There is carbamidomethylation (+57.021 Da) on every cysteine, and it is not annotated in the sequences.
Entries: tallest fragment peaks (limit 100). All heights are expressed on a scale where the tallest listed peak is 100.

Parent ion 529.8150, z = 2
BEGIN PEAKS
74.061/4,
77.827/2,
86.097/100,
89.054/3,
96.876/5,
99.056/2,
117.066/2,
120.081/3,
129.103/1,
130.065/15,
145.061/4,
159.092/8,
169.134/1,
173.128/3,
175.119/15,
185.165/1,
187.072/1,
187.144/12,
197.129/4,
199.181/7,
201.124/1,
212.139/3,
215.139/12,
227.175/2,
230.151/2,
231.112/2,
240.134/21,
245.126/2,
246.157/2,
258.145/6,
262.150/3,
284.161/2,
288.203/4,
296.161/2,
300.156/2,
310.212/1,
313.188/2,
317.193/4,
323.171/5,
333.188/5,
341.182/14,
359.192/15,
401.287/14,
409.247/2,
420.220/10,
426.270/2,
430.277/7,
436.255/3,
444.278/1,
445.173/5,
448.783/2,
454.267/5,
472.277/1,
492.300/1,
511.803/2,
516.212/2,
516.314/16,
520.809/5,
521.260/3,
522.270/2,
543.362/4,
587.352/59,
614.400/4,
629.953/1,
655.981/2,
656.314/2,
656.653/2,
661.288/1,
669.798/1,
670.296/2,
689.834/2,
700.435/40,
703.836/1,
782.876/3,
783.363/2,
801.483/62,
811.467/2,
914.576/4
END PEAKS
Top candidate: GSITLADLLR (firm)
PTMs: none
Theoretical neutral mass: 1057.6132 Da
Mass error: +2.2 ppm
Intensity explained: 75%
Cleavages seen: 8 of 9
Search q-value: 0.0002
Explained peaks:
  74.061 Imm-T
  86.097 Imm-L/I
  117.066 a2
  145.061 b2
  173.128 int SI-CO
  175.119 y1
  187.072 int AD
  187.144 int IT-CO
  197.129 int IT-H2O
  199.181 int LL-CO
  201.124 int SI
  215.139 int IT
  227.175 int LL
  230.151 a3
  240.134 b3-H2O
  258.145 b3
  288.203 y2
  300.156 int LAD
  341.182 b4-H2O
  359.192 b4
  401.287 y3
  448.783 y8-H2O++
  454.267 b5-H2O
  472.277 b5
  492.300 y9-H2O++
  516.314 y4
  520.809 parent-H2O++
  587.352 y5
  700.435 y6
  801.483 y7

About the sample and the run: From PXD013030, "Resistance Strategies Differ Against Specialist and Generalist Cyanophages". Protease for the digest: trypsin. The instrument in this experiment was Q Exactive; ions were fragmented by HCD.